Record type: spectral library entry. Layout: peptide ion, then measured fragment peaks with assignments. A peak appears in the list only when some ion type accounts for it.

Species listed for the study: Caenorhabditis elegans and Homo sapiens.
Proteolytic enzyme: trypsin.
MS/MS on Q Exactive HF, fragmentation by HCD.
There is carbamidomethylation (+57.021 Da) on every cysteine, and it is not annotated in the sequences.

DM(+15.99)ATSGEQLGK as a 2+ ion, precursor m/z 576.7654
84.045 ... 20% [immonium E-H2O]
84.082 ... 54% [immonium K-NH3]
86.097 ... 72% [immonium L/I]
101.071 ... 18% [immonium Q]
102.056 ... 28% [immonium E]
129.103 ... 77% [y1-H2O]
130.086 ... 38% [y1-NH3]
147.113 ... 100% [y1]
199.070 ... 21% [b2-CH4SO]
204.134 ... 32% [y2]
263.069 ... 49% [b2]
317.216 ... 26% [y3]
819.408 ... 20% [y8]
890.446 ... 23% [y9]
Conf.: secure

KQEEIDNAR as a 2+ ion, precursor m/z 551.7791
84.045 ... 9% [immonium E-H2O]
84.081 ... 100% [immonium K-NH3]
86.097 ... 16% [immonium L/I]
101.072 ... 17% [immonium Q]
101.108 ... 11% [a1]
102.055 ... 16% [immonium E]
112.088 ... 9% [immonium R-NH3]
158.093 ... 16% [y1-NH3]
175.119 ... 55% [y1]
229.131 ... 17% [y2-NH3]
240.136 ... 10% [b2-NH3]
360.199 ... 15% [y3]
717.364 ... 8% [y6]
846.396 ... 24% [y7]
974.463 ... 19% [y8]
Conf.: secure